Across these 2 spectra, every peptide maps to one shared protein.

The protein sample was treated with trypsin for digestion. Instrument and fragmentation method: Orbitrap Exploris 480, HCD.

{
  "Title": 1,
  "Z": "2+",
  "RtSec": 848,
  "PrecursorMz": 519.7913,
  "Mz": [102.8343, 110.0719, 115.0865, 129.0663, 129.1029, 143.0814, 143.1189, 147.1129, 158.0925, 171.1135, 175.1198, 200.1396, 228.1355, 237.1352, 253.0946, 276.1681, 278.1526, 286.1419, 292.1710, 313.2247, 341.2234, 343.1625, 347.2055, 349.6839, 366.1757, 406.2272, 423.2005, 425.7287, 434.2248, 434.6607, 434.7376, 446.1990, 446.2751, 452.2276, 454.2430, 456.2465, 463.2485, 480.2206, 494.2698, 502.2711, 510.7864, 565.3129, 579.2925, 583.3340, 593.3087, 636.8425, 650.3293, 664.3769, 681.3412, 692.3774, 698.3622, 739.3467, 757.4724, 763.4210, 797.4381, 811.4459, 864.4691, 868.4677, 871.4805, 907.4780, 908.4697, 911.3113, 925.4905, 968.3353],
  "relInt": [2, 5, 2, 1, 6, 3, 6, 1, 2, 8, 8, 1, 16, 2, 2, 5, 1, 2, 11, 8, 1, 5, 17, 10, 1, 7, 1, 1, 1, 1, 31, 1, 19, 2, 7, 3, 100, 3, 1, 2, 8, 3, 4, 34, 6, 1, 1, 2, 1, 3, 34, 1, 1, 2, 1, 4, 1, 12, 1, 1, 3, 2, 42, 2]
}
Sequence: IGGLDHVATR - 99%
Annotation: imm(H) 110.0719, a2 143.1189, y1-NH3 158.0925, b2 171.1135, y1 175.1198, a3 200.1396, b3 228.1355, int HV 237.1352, int DH 253.0946, y2 276.1681, int GLD 286.1419, y5(2+) 292.1710, a4 313.2247, b4 341.2234, int GGLD 343.1625, y3 347.2055, y6(2+) 349.6839, y7(2+) 406.2272, int GLDH 423.2005, y8-H2O(2+) 425.7287, y8(2+) 434.7376, y4 446.2751, y9-H2O(2+) 454.2430, b5 456.2465, y9(2+) 463.2485, precursor-H2O(2+) 510.7864, a6 565.3129, y5 583.3340, b6 593.3087, a7 664.3769, y6-NH3 681.3412, b7 692.3774, y6 698.3622, b8 763.4210, y7 811.4459, b9 864.4691, y8 868.4677, y9-H2O 907.4780, y9-NH3 908.4697, y9 925.4905

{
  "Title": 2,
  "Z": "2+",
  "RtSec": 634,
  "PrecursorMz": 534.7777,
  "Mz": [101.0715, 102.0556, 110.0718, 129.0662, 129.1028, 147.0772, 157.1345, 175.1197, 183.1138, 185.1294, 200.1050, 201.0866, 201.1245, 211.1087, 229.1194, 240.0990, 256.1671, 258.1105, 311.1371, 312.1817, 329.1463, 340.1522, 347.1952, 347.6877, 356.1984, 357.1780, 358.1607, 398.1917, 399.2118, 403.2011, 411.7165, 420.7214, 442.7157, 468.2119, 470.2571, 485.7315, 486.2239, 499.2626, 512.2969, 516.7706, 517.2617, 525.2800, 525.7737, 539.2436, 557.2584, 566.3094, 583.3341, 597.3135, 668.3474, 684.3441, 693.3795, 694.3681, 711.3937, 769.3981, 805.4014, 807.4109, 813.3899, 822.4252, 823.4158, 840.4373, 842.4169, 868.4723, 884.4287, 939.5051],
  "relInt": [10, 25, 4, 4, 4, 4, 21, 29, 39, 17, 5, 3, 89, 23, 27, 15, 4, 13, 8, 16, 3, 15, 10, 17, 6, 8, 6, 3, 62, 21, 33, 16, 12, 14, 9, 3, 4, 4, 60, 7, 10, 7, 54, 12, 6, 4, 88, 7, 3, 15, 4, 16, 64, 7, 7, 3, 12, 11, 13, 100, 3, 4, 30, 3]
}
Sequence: EVEQALSHR - 99%
Annotation: imm(Q) 101.0715, a1 102.0556, imm(H) 110.0718, int AL-CO 157.1345, y1 175.1197, int AL 185.1294, int QA 200.1050, a2 201.1245, b2-H2O 211.1087, b2 229.1194, int EQ-H2O 240.0990, int EQ 258.1105, int EQA-H2O 311.1371, y2 312.1817, int EQA 329.1463, b3-H2O 340.1522, y6-H2O(2+) 347.1952, y6-NH3(2+) 347.6877, y6(2+) 356.1984, int VEQ 357.1780, b3 358.1607, y3 399.2118, y7-H2O(2+) 411.7165, y7(2+) 420.7214, b4-H2O 468.2119, y8(2+) 470.2571, b4 486.2239, y4 512.2969, precursor-H2O(2+) 525.7737, b5-H2O 539.2436, b5 557.2584, y5-NH3 566.3094, y5 583.3341, y6-H2O 693.3795, y6-NH3 694.3681, y6 711.3937, y7-H2O 822.4252, y7-NH3 823.4158, y7 840.4373, y8 939.5051

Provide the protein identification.
VOC domain-containing protein (C3Y92_11850, A0A4P6HLJ5, Solidesulfovibrio carbinolicus).

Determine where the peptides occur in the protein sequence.
EVEQALSHR (14-22), IGGLDHVATR (205-214).

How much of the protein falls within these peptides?
19/368 residues (5%).